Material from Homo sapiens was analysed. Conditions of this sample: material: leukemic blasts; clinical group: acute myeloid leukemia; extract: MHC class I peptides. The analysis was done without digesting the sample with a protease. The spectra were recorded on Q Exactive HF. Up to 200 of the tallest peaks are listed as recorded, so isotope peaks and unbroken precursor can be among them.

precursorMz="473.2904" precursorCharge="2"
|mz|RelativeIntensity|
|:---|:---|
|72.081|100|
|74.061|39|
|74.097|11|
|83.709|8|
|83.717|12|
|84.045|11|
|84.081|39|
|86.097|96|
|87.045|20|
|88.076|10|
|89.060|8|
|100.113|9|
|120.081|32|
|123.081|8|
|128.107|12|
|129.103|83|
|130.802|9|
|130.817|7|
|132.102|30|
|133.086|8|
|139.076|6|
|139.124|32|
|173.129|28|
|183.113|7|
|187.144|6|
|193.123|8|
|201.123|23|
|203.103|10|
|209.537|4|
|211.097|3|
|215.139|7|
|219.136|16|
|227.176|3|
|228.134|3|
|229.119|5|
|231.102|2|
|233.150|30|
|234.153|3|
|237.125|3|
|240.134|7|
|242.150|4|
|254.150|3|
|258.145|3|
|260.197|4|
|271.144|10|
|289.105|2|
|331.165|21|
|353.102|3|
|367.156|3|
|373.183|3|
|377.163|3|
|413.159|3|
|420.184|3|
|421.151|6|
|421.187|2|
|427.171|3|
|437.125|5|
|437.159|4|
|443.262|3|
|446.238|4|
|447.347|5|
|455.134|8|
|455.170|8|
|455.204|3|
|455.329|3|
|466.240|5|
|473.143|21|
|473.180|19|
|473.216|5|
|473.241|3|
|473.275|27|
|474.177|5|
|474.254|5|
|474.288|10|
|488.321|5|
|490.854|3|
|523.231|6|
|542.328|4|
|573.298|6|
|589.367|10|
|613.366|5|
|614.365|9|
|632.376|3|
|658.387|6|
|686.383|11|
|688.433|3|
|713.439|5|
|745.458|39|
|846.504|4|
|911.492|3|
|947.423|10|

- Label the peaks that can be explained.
    72.081 Imm-V
  74.061 Imm-T
  86.097 Imm-L/I
  132.102 y1
  173.129 a2
  183.113 b2-H2O
  201.123 b2
  215.139 y2-H2O
  233.150 y2
  234.153 y2 13C
  240.134 b3-H2O
  258.145 b3
  488.321 y4
  589.367 y5
  614.365 b6
  688.433 y6
  745.458 y7
  846.504 y8

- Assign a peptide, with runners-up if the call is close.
  VTGVTRVTI
Confidence: secure